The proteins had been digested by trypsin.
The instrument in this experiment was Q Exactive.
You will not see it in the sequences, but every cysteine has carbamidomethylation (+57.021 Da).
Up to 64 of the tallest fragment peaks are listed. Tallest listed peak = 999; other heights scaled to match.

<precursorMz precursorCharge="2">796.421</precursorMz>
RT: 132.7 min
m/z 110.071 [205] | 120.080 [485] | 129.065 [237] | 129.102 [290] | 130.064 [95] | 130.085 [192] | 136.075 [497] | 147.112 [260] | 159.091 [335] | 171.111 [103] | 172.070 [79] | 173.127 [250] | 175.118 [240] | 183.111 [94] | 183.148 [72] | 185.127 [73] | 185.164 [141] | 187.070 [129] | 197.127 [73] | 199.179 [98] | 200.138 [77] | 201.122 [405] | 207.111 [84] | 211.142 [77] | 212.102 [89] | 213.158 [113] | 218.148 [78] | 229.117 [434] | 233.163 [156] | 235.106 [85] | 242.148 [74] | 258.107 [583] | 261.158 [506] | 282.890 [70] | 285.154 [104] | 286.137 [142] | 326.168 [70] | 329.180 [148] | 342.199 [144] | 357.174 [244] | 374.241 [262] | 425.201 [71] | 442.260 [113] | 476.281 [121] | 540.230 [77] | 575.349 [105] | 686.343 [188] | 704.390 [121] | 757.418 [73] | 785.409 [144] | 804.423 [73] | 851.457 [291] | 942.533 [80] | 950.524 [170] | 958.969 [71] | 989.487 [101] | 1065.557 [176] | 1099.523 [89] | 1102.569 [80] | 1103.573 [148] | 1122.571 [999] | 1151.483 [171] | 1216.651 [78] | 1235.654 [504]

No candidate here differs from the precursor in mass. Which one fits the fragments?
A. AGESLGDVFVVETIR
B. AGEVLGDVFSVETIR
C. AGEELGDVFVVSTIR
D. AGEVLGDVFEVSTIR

Pick D, AGEVLGDVFEVSTIR.

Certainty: firm, 99%
Peak labels:
imm F: 120.080
b2: 129.065
y1: 175.118
b3: 258.107
int GEV: 286.137
a4: 329.180
int EVL: 342.199
b4: 357.174
y4: 476.281
y5: 575.349
y6: 704.390
y7: 851.457
y8: 950.524
y9: 1065.557
y10: 1122.571
y11: 1235.654